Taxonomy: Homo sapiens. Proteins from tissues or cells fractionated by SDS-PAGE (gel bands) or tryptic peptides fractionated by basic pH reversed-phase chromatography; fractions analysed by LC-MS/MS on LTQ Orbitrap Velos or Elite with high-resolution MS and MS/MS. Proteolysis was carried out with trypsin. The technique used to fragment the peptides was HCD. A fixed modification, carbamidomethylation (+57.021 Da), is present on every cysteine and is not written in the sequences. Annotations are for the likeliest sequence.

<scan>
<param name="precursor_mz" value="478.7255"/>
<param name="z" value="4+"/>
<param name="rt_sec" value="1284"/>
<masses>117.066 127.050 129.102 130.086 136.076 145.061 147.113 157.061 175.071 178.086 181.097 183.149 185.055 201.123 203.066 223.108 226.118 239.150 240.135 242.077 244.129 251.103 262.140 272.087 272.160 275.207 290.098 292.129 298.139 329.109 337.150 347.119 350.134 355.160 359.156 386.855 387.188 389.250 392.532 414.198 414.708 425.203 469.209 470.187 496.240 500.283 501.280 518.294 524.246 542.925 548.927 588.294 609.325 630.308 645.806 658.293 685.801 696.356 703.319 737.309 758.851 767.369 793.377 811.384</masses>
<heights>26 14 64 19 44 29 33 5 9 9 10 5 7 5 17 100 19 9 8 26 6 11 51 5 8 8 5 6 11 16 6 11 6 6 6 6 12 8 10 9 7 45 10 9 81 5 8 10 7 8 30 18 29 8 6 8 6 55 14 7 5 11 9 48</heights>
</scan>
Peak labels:
- 129.102: y1-H2O+
- 130.086: y1-NH3+
- 136.076: Y immonium
- 147.113: y1+
- 223.108: a2+
- 251.103: b2+
- 275.207: y2+
- 359.156: int(KN(+0.98)D)
- 389.250: y3+
- 392.532: y9+++
- 500.283: y4-H2O+
- 518.294: y4+
- 588.294: y9++
- 630.308: y5-NH3+
- 645.806: y10++
- 703.319: y11++
- 737.309: b6+
- 758.851: y12-NH3++
- 767.369: y12++
What it could be:
1. SYQKN(+0.98)DWRDAEENKK - confident, 99%
Formula: C81H122N24O30; Bond coverage: 9 of 14; Protein's organism: Homo sapiens; Measured neutral mass: 1910.873 Da